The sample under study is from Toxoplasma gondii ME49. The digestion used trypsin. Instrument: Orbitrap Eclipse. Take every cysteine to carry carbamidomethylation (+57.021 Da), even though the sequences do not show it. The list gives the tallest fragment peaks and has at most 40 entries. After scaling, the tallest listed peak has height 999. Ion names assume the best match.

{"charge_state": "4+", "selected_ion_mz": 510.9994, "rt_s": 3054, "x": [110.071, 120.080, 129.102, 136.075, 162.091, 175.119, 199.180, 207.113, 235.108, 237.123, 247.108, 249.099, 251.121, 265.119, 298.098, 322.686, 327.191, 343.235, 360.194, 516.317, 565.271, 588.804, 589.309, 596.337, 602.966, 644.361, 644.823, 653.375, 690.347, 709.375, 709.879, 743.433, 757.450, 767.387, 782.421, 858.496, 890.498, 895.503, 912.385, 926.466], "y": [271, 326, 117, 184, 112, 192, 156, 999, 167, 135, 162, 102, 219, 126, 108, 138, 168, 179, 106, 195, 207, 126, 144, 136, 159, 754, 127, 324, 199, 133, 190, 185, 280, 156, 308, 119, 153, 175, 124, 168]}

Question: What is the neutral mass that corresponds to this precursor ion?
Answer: 2039.968 Da = 4 × (m/z − 1.00728).

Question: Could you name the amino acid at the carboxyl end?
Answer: Residue: arginine (R).

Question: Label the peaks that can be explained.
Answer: {"175.119": "y1", "516.317": "y4", "653.375": "y5", "327.191": "y5^2", "782.421": "y6", "895.503": "y7", "767.387": "y13^2", "565.271": "y14^3", "602.966": "y15^3", "235.108": "b2", "690.347": "y12-17^2", "207.113": "a2", "298.098": "internal-CH", "110.071": "immonium H", "120.080": "immonium F"}

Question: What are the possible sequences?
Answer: SFICHQCGGVIEHEVLR
Conf.: very strong

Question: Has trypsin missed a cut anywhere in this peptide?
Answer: The peptide contains none.

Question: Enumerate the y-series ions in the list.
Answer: y1, y4, y5, y6, y7, y13, y14 and y15.

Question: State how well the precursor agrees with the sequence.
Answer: The computed m/z is 510.9990; the error is therefore +0.8 ppm.